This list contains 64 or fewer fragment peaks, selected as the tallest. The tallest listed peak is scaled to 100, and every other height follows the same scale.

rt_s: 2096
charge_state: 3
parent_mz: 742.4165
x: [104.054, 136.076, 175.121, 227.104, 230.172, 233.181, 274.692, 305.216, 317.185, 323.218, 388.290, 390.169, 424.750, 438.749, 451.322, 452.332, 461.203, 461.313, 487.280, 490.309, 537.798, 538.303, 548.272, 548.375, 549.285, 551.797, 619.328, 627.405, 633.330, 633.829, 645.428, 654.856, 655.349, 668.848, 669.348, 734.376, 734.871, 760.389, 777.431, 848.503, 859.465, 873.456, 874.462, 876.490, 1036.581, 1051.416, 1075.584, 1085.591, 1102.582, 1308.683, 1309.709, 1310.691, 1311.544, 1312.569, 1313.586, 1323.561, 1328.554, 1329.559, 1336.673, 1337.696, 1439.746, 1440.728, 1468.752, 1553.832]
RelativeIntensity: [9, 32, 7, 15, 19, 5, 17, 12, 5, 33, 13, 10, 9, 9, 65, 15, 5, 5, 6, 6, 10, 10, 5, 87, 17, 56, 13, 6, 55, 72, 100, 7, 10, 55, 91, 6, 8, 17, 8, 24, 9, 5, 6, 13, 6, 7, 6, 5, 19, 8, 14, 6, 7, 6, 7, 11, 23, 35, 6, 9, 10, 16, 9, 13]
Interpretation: [TMTpro]-RGDGSVPEYAMIPPK[TMTpro]
Confidence: confident
Not ruled out: none in contention
Elemental formula: C87[13C]14H163N21[15N]4O28S; Monoisotopic mass: 2224.2171 Da; Cleavages seen: 12 of 14; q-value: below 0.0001
Peak annotations: 104.054 (imm M), 136.076 (imm Y), 227.104 (PE internal), 274.692 (y2^2), 305.216 (cleaved tag), 317.185 (b3^2), 323.218 (y3^2), 390.169 (PEY internal), 438.749 (b6^2), 451.322 (y1), 461.203 (PEYA internal), 461.313 (b1), 487.280 (b7^2), 548.375 (y2), 551.797 (b8^2), 633.330 (b9^2), 633.829 (b9^2 iso1), 645.428 (y3), 668.848 (b10^2), 734.376 (b11^2), 760.389 (b5-NH3), 777.431 (b5), 859.465 (b6-NH3), 874.462 (y14-NH3^2), 876.490 (b6), 1102.582 (b8), 1336.673 (b10)

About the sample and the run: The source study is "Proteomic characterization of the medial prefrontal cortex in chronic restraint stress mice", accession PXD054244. Sample origin: Mus musculus. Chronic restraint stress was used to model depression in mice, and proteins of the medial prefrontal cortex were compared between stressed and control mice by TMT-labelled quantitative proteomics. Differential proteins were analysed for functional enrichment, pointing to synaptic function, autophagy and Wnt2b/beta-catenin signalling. Sample conditions: material: medial prefrontal cortex. Digestion of the proteins employed trypsin. Instrument for these spectra: Orbitrap Fusion Lumos.